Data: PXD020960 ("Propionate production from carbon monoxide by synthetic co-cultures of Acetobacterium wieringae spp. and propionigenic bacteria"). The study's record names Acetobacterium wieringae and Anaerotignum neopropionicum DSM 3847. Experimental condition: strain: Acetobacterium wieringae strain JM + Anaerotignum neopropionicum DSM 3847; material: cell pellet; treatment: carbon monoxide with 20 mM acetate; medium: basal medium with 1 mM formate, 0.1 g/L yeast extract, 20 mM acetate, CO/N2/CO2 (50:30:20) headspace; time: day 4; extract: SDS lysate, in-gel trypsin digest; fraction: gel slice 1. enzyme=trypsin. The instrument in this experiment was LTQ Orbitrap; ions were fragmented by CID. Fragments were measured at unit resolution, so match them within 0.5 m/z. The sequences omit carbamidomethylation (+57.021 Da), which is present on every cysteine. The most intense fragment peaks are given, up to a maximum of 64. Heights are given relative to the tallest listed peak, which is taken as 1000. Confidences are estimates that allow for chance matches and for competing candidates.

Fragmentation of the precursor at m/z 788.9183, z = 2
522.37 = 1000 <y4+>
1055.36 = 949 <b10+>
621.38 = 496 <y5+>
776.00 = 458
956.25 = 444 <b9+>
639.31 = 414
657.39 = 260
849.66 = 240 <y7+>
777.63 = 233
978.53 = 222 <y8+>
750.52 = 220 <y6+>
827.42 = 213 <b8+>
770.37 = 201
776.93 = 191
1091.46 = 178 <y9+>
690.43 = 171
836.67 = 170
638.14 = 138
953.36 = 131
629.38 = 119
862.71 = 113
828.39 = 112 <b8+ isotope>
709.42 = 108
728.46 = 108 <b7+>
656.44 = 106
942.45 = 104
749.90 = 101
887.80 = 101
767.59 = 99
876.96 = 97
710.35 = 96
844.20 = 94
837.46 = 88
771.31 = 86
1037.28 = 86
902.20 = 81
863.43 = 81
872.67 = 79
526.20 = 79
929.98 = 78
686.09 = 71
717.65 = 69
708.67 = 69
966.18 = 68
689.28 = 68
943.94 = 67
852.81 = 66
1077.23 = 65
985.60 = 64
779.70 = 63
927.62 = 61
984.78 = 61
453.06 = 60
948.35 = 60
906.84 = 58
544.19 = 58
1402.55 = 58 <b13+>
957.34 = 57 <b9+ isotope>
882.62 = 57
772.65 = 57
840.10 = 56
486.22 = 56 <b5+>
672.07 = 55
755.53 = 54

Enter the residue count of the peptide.
14 residues long.

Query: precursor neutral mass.
M = (m/z − 1.00728) × 2 = 1575.822 Da.

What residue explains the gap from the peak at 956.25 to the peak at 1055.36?
The residue mass of valine (V) is 99.07, which matches the gap of 99.11.

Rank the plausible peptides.
ISDAVLEVEVPSYR
Conf.: 0.99
Runners-up: none

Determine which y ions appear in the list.
y4, y5, y6, y7, y8 and y9.

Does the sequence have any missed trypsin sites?
No missed sites.